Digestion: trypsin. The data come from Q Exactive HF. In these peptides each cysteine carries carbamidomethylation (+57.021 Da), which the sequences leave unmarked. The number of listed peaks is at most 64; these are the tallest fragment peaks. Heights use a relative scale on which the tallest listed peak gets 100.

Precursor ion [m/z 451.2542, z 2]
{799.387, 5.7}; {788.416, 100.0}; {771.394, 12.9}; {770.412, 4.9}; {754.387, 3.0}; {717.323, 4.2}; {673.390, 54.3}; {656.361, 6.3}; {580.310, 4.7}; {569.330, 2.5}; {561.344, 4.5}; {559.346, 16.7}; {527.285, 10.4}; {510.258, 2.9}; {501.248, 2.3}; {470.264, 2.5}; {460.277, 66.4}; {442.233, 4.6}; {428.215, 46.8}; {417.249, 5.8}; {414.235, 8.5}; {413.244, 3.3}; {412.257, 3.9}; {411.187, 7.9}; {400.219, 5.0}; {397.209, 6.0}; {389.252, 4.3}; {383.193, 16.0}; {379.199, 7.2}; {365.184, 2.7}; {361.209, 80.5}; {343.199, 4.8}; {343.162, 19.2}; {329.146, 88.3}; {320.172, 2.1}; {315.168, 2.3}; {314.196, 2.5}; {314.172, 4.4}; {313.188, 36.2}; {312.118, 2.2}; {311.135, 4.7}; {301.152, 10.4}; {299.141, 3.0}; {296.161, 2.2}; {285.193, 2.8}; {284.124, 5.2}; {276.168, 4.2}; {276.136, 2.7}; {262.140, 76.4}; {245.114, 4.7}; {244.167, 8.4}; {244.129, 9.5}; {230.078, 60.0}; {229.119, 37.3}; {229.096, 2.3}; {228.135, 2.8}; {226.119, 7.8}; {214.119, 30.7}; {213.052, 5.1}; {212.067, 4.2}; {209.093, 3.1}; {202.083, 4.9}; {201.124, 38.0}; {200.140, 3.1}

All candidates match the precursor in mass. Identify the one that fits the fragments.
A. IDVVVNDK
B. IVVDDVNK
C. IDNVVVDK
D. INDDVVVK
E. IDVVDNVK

Candidate C. The b and y ion matches total 4 for A, 1 for B, 9 for C, 4 for D and 3 for E.

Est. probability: 99%
Peak labels: a2 = 201.12 | internal DN-CO = 202.08 | internal NV = 214.12 | b2 = 229.12 | internal DN = 230.08 | y2-H2O = 244.13 | y2-NH3 = 245.11 | y2 = 262.14 | internal NVV = 313.19 | internal VVD = 314.17 | a3 = 315.17 | internal DNV = 329.15 | b3 = 343.16 | y3-H2O = 343.20 | y3 = 361.21 | internal NVVV = 412.26 | a4 = 414.24 | internal DNVV = 428.22 | b4 = 442.23 | y4 = 460.28 | y5 = 559.35 | y6-NH3 = 656.36 | y6 = 673.39 | y7-H2O = 770.41 | y7-NH3 = 771.39 | y7 = 788.42